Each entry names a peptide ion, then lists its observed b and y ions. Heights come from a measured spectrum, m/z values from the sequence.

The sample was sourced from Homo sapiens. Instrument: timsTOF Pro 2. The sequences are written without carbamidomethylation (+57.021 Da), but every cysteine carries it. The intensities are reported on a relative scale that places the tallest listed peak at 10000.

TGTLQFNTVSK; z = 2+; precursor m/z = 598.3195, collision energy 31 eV
{234.145, 3088} [y2]
{260.124, 2441} [b3]
{333.213, 1794} [y3]
{373.208, 1147} [b4]
{434.261, 1794} [y4]
{501.267, 2059} [b5]
{548.304, 4500} [y5]
{648.335, 1676} [b6]
{695.372, 8970} [y6]
{762.378, 1323} [b7]
{823.431, 10000} [y7]
{936.515, 1824} [y8]
{962.494, 706} [b9]
{1037.563, 1705} [y9]
{1094.584, 1442} [y10]

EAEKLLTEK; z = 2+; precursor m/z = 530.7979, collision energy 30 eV
{276.155, 5181} [y2]
{330.130, 2754} [b3]
{377.203, 6592} [y3]
{458.225, 1115} [b4]
{490.287, 7412} [y4]
{571.309, 1115} [b5]
{603.371, 10000} [y5]
{684.393, 1344} [b6]
{731.466, 4197} [y6]
{785.440, 3279} [b7]
{860.509, 5015} [y7]
{914.483, 1639} [b8]
{931.546, 3081} [y8]

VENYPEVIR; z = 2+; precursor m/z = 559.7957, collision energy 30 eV
{229.118, 1026} [b2]
{288.203, 1183} [y2]
{343.161, 5356} [b3]
{387.271, 626} [y3]
{506.225, 1478} [b4]
{516.314, 1600} [y4]
{603.277, 365} [b5]
{613.367, 10000} [y5]
{776.430, 1322} [y6]
{831.388, 574} [b7]
{890.473, 6001} [y7]
{944.472, 191} [b8]
{1019.516, 1495} [y8]

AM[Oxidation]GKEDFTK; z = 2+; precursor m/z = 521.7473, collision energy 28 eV
{395.229, 9058} [y3]
{510.256, 10000} [y4]
{639.298, 6982} [y5]
{648.266, 7168} [b6]
{795.334, 10000} [b7]
{824.415, 9243} [y7]
{896.382, 8867} [b8]

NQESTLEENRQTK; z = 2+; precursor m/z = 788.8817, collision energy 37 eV
{243.109, 7397} [b2]
{372.151, 9590} [b3]
{376.219, 1506} [y3]
{459.183, 8628} [b4]
{532.320, 10000} [y4]
{646.363, 6987} [y5]
{673.315, 9590} [b6]
{775.406, 1506} [y6]
{904.448, 7534} [y7]
{1017.532, 6987} [y8]
{1118.580, 3562} [y9]
{1201.544, 1506} [b10]
{1205.612, 1370} [y10]
{1334.655, 5615} [y11]

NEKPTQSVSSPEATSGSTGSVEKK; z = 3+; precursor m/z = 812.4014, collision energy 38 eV
{442.727, 8770} [b8(2+)]
{647.372, 10000} [y6]
{728.849, 9648} [b14(2+)]
{785.379, 4385} [b7]
{884.447, 1754} [b8]
{892.473, 9473} [y9]
{979.505, 1754} [y10]
{1032.508, 9297} [y21(2+)]
{1058.511, 4211} [b10]
{1151.590, 4211} [y12]
{1377.686, 4036} [y14]

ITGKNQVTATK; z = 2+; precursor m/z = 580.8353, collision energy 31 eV
{248.160, 10000} [y2]
{420.245, 5806} [y4]
{514.298, 5376} [b5]
{519.314, 9893} [y5]
{647.372, 5483} [y6]
{741.425, 6665} [b7]
{761.415, 4839} [y7]
{889.510, 3872} [y8]
{913.510, 4194} [b9]
{946.532, 5483} [y9]
{1014.558, 4087} [b10]
{1047.579, 3655} [y10]

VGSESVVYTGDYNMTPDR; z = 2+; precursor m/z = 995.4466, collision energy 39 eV
{460.204, 2524} [b5]
{488.246, 6362} [y4]
{559.272, 2122} [b6]
{658.341, 10000} [b7]
{733.330, 2122} [y6]
{821.404, 2930} [b8]
{896.393, 2727} [y7]
{922.452, 4443} [b9]
{1068.442, 2727} [y9]
{1094.500, 1010} [b11]
{1169.489, 3435} [y10]
{1257.563, 1010} [b12]
{1332.552, 2323} [y11]
{1431.621, 4949} [y12]
{1603.694, 1010} [b15]

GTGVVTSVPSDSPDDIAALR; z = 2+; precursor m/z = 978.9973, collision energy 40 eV
{216.098, 3027} [b3]
{315.166, 2712} [b4]
{359.240, 3311} [y3]
{414.235, 1444} [b5]
{430.277, 1478} [y4]
{515.282, 2360} [b6]
{543.361, 3169} [y5]
{602.314, 3733} [b7]
{658.388, 1936} [y6]
{701.383, 10000} [b8]
{798.436, 1971} [b9]
{870.468, 1021} [y8]
{885.468, 3486} [b10]
{957.500, 810} [y9]
{1000.495, 1444} [b11]
{1072.527, 1796} [y10]
{1087.527, 1444} [b12]
{1159.559, 2360} [y11]
{1256.612, 8521} [y12]
{1355.680, 1971} [y13]
{1442.712, 2078} [y14]
{1543.760, 916} [y15]